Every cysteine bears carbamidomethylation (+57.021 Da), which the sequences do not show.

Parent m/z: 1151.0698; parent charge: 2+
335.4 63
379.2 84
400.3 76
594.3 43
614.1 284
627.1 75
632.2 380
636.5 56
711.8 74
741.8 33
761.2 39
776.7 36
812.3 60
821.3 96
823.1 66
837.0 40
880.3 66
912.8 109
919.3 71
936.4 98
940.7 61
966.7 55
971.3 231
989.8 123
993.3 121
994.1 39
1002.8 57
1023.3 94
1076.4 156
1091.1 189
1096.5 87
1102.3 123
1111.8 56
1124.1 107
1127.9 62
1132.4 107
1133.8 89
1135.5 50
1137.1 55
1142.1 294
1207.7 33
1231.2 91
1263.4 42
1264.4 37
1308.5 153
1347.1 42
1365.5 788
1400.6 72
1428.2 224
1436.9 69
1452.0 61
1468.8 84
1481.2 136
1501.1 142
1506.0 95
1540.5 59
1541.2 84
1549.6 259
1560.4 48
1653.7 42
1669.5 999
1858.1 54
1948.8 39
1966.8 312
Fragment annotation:
y6-18: 614.1
y6: 632.2
y7: 761.2
b8-17: 919.3
b8: 936.4
b9: 993.3
b9 iso1: 994.1
b10-18: 1135.5
p-18^2+: 1142.1
y12: 1308.5
y13: 1365.5
b14: 1540.5
y15: 1549.6
b15: 1669.5
b18-18: 1948.8
b18: 1966.8
Putative peptide: FCALFLLAGCTSQAEPSISTK
Estimated confidence: fairly confident, 90%
Chemical formula: C101H161N25O32S2
Precursor error: +3.0 ppm
Matched intensity: 50%
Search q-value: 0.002
From protein: Lipoprotein (lp_1369, F9UNC9)
Neutral mass: 2300.125 Da
Order taken from the database: F1-L6, L7-A8, C10-A14, P16-I18, S19-K21

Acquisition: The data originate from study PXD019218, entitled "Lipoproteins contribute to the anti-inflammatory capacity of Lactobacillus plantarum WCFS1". The biological source of the sample is Lactiplantibacillus plantarum WCFS1. Lactobacillus plantarum WCFS1 wild type and its lgt (prolipoprotein diacylglyceryl transferase) deletion mutant were compared by proteomics of culture supernatant proteins. The aim was to see how loss of lipoprotein acylation changes the secreted proteins, including release of lipoproteins. Sample conditions: strain: WCFS1; material: culture supernatant proteins; medium: chemically defined medium; extract: TCA precipitation, SDS-PAGE gel slices; genotype: lgt deletion mutant; fraction: gel slice 5. Proteolysis was carried out with trypsin. Peptides were fragmented with CID and the spectra were recorded on LTQ Orbitrap. Fragment tolerance: 0.5 m/z.